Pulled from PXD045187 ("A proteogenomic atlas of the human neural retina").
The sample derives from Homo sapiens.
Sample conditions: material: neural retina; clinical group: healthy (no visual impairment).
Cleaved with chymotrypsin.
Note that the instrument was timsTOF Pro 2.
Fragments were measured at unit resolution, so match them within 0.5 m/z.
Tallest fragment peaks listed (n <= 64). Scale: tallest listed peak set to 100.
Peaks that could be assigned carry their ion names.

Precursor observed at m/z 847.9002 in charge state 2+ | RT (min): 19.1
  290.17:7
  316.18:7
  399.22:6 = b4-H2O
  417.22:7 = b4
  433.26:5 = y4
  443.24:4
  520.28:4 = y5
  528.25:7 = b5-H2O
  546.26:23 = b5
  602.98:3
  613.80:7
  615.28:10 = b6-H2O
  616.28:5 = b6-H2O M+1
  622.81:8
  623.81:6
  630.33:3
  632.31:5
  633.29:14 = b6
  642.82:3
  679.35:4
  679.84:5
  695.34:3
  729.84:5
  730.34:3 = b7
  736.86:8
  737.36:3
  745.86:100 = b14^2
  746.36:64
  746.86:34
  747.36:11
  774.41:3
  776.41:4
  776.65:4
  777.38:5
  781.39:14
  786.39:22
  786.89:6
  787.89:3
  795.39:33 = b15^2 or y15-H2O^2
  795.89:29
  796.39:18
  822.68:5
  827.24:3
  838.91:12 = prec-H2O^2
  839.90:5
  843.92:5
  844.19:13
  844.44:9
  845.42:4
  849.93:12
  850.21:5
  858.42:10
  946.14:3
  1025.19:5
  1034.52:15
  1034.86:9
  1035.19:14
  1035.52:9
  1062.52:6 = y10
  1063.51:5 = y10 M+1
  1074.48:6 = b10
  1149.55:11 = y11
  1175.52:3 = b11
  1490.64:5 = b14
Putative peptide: SLSEESPSKETSLDVS (very high)
Theoretical neutral mass: 1693.7894 Da | Error: -2.1 ppm | Intensity explained: 38% | Cleavages seen: 8 of 15 | Measured neutral mass: 1693.786 Da | Termini: one end was not made by the enzyme